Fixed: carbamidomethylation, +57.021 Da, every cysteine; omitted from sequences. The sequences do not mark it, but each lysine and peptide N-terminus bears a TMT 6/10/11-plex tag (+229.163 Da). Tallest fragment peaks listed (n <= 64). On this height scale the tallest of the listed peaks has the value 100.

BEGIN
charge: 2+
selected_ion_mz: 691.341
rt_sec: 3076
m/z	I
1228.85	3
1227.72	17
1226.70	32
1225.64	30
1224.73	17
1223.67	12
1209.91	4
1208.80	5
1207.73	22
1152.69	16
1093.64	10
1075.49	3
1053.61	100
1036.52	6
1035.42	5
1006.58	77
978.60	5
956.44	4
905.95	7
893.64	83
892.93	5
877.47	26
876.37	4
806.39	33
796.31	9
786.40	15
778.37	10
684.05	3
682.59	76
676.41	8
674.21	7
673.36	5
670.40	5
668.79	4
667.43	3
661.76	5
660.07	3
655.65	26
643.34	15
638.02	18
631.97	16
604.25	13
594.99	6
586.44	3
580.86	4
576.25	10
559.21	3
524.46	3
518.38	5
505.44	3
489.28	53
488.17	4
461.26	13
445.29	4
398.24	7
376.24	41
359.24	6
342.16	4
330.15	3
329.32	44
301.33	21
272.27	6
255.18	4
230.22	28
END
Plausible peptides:
* VCPGYAESNR - 99%
Intensity explained: 67%; Bond coverage: 9 of 9; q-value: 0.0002; Source protein: Ubiquitin-like modifier-activating enzyme 5 (PAPYR_6723, A0ABQ8ULP4); Protein positions: 2740-2749; Organism: Paratrimastix pyriformis; Residues whose order the peaks leave open: none
Peak assignments: y(9)+ = 1053.61; y(8)+ = 893.64; b(7)+ = 1006.58; parent-H2O++ = 682.59; b(2)+ = 489.28; b(1)+ = 329.32; y(3)+ = 376.24; b(5)+ = 806.39; b(6)+ = 877.47; b(9)+ = 1207.73; a(1)+ = 301.33; b(4)+ = 643.34; a(2)+ = 461.26; y(5)+ = 576.25; b(8)+ = 1093.64; y(7)-H2O+ or a(5)+ = 778.37; y(7)+ = 796.31; y(3)-NH3+ = 359.24; y(2)-NH3+ = 272.27; y(9)-NH3+ = 1036.52; b(9)+ M+1 = 1208.80; y(9)-H2O+ = 1035.42; a(7)+ = 978.60; y(8)-NH3+ = 876.37; y(4)-NH3+ = 488.17; y(4)+ = 505.44; y(5)-NH3+ = 559.21; b(8)-H2O+ = 1075.49; b(3)+ = 586.44

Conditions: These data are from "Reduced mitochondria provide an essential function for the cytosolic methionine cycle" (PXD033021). The sample is from Paratrimastix pyriformis. The sample: material: cells; tmt channels: differential centrifugation subcellular fractions (LOPIT). Protein cleavage by trypsin. Spectra were recorded on Orbitrap Fusion using CID fragmentation. Fragment tolerance: 0.5 m/z.